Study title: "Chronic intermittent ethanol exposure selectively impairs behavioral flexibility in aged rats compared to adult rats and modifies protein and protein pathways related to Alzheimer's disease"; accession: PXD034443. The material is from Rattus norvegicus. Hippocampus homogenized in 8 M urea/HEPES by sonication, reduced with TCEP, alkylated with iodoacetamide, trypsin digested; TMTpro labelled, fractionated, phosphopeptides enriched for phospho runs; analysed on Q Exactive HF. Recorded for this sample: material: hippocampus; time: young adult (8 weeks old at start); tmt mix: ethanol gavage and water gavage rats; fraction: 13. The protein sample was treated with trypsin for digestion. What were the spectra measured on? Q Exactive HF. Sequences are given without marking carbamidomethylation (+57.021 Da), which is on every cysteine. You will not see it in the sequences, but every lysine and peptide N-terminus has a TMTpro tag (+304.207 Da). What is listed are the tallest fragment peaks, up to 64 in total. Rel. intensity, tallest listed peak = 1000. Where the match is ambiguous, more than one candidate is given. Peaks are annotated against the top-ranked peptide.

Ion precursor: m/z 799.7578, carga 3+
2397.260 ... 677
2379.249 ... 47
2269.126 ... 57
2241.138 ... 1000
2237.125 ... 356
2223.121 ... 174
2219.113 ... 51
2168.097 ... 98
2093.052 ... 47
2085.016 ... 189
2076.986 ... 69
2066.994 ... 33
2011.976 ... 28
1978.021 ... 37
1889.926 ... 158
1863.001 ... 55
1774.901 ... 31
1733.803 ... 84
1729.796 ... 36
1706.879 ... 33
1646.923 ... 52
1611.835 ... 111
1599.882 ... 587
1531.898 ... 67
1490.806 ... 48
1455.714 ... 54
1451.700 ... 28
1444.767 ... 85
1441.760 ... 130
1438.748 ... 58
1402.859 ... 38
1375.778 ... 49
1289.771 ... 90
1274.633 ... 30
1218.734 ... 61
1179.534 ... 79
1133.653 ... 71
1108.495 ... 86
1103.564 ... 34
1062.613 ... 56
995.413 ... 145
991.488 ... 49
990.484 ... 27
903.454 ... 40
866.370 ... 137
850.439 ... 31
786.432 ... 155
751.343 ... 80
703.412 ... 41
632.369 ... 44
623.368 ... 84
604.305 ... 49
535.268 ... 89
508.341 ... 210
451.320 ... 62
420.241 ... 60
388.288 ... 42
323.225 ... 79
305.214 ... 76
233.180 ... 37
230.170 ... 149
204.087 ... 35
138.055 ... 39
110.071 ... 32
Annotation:
ion	m/z
tag ion	305.21
b1	420.24
y1	451.32
y2	508.34
b2	535.27
y3	623.37
b4	751.34
y4	786.43
b5	866.37
b6	995.41
b7	1108.50
b8	1179.53
y5	1218.73
y6	1289.77
y7	1402.86
y8	1531.90
b9	1611.84
y9	1646.92
b10	1774.90
y11	1863.00
b11	1889.93
y12	1978.02
parent	2397.26
Plausible peptides:
* DDTDDEIAKYDGK, 0.99
Modified residues: only the fixed ones | Elemental formula: C85[13C]21H168N18[15N]6O37 | Precursor mass error: -0.5 ppm | Intensity explained: 38% | Protein match: Calnexin (Canx, P35565) | Residues: 92-104 | Residues the ladder does not order: T3-D4